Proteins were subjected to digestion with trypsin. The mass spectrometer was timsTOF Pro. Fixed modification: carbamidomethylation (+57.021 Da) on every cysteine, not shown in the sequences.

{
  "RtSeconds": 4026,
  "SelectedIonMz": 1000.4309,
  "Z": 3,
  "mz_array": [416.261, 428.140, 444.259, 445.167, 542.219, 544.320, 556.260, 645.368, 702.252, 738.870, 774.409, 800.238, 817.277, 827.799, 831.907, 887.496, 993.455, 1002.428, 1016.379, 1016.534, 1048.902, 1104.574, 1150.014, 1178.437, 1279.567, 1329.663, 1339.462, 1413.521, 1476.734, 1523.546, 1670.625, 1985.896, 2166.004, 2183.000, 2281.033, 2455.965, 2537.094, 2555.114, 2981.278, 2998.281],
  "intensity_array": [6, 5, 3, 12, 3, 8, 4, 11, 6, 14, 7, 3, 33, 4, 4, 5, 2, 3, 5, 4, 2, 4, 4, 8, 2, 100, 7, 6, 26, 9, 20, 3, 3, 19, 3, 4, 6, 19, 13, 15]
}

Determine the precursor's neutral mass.
Applying (m/z − 1.00728) × 3 yields 2998.271 Da.

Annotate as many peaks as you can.
416.261,y4
544.320,y5 +Q
645.368,y6 +T
774.409,y7 +E
887.496,y8 +L
1016.534,y9 +E
1329.663,y12 +PES
1476.734,y13 +F
738.870,y13²⁺
2183.000,y19
2555.114,y22 +PCD
445.167,b5
542.219,b6 +P
702.252,b7 +C
817.277,b8 +D
1178.437,b11 +PTY
1523.546,b14 +CGQ
1670.625,b15 +F
2455.965,b22
2537.094,y22-H2O
428.140,b5-NH3
556.260,int. PESEL

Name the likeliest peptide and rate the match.
GASDNPCDPTYCGQFPESELETQAVAR
Estimated confidence: 99%

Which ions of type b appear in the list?
b5, b6, b7, b8, b11, b14, b15 and b22.

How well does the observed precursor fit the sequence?
The m/z calculates to 1000.4309, so the error is 0.0 ppm.

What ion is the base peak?
m/z 1329.663, ion y12, the last 12 residues (PESELETQAVAR), charge 1+.

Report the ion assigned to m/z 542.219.
m/z 542.219 is b6: the first 6 residues (GASDNP), charge 1+.